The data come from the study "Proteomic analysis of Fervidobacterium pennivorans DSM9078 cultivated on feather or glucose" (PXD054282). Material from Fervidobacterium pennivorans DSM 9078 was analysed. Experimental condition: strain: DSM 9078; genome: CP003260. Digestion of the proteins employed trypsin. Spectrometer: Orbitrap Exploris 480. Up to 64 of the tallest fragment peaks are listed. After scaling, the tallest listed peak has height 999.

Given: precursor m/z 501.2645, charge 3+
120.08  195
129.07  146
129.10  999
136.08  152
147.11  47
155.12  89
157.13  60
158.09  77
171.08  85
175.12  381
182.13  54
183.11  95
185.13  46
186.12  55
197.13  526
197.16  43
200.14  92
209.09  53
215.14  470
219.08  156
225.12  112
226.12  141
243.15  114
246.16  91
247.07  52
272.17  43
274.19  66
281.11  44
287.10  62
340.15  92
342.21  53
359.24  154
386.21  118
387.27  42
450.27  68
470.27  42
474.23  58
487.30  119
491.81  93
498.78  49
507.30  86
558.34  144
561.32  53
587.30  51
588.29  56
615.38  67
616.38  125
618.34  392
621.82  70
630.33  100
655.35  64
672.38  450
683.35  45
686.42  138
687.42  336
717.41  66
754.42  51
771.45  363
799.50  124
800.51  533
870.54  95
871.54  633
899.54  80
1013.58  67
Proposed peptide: EIDMNKVNAQLAR (confidence 99%)
Modifications: none; Mass error: -0.1 ppm; Intensity explained: 33%; From protein: DNA topoisomerase 1 (topA, H9UCV5); Measured neutral mass: 1500.772 Da; Residues whose order the peaks leave open: E1-I2, D3-M4
Matched peaks: 158.09 -> y1-NH3, 175.12 -> y1, 215.14 -> a2, 225.12 -> b2-H2O, 246.16 -> y2, 340.15 -> b3-H2O, 342.21 -> y3-NH3, 359.24 -> y3, 450.27 -> y8^2+, 470.27 -> y4-NH3, 487.30 -> y4, 498.78 -> y9-NH3^2+, 507.30 -> y9^2+, 558.34 -> y5, 621.82 -> y11-NH3^2+, 630.33 -> y11^2+, 655.35 -> y6-NH3, 672.38 -> y6, 754.42 -> y7-NH3, 771.45 -> y7, 899.54 -> y8, 1013.58 -> y9
Probable second peptide in the scan: KAIADILVR, 2+, precursor 499.82. Ions: 200.14 -> b2, 274.19 -> y2, 387.27 -> y3, 615.38 -> y5, 686.42 -> y6, 799.50 -> y7, 870.54 -> y8